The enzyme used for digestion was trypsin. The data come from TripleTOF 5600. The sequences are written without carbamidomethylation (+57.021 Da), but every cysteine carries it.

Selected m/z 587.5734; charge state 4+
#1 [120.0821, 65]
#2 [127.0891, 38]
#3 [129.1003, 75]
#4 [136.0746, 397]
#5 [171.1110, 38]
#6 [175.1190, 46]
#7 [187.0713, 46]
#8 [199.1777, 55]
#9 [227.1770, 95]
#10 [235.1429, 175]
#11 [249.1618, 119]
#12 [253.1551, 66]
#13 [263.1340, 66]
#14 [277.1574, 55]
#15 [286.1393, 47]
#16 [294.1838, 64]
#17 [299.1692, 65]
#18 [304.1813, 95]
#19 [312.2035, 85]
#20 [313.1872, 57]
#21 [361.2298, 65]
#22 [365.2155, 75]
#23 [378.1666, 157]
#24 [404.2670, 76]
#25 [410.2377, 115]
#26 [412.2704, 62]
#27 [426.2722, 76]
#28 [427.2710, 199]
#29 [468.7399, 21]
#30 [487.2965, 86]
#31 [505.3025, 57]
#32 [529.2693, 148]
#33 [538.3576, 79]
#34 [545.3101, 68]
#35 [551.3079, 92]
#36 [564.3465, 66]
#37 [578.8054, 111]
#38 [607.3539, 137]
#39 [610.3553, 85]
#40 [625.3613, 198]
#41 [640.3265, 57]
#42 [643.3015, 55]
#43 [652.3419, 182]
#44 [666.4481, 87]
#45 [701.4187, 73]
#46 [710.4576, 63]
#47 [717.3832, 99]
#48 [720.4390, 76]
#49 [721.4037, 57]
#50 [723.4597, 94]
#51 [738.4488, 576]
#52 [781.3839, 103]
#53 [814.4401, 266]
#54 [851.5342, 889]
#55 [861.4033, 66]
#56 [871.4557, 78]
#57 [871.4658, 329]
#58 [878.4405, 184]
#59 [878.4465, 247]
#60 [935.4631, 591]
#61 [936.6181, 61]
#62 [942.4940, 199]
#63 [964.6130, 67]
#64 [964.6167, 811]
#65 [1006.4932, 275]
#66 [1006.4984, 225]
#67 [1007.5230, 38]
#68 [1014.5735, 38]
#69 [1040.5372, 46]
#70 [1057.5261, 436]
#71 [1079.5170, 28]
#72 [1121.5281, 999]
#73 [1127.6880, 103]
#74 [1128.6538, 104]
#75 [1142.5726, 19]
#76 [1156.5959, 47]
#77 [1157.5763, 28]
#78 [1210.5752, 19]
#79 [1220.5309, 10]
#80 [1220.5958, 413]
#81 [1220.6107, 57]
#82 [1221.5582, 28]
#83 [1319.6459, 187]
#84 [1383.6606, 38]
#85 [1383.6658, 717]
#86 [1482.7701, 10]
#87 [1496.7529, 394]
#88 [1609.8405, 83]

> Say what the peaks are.
y1 +R = 175.1190, y3 +TK = 404.2670, y4 +M[Oxidation] = 551.3079, y5 +T = 652.3419, y6 +E = 781.3839, y7 +P = 878.4405, y8 +G = 935.4631, y9 +A = 1006.4984, y10 +D = 1121.5281, y11 +V = 1220.5958, y12 +Y = 1383.6606, y13 +L = 1496.7529, y14 +L = 1609.8405, b4 = 427.2710, b6 +PT = 625.3613, b6++ = 313.1872, b7 +L = 738.4488, b8 +L = 851.5342, b8++ = 426.2722, b9 +L = 964.6167, b10 +Y = 1127.6880, b10++ = 564.3465, y4-CH4SO = 487.2965, y7-CH4SO = 814.4401, y7-NH3 = 861.4033, y8-CH4SO = 871.4658, y10-CH4SO = 1057.5261, y11-CH4SO = 1156.5959, b4-NH3 = 410.2377, b6-H2O = 607.3539, b6-H2O++ = 304.1813, b7-H2O = 720.4390, a7 = 710.4576, int DA = 187.0713, int LL = 227.1770, int LY-CO = 249.1618, int LY = 277.1574, int VDA = 286.1393, int IGQ = 299.1692, int YVD = 378.1666, int PTLLL = 538.3576, immonium Y = 136.0746

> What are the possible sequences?
KIGQPTLLLYVDAGPETM[Oxidation]TKR
Confidence in the match: 99%

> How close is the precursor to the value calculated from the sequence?
+1.2 ppm, based on a calculated m/z of 587.5727.

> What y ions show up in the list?
y1, y3, y4, y5, y6, y7, y8, y9, y10, y11, y12, y13 and y14.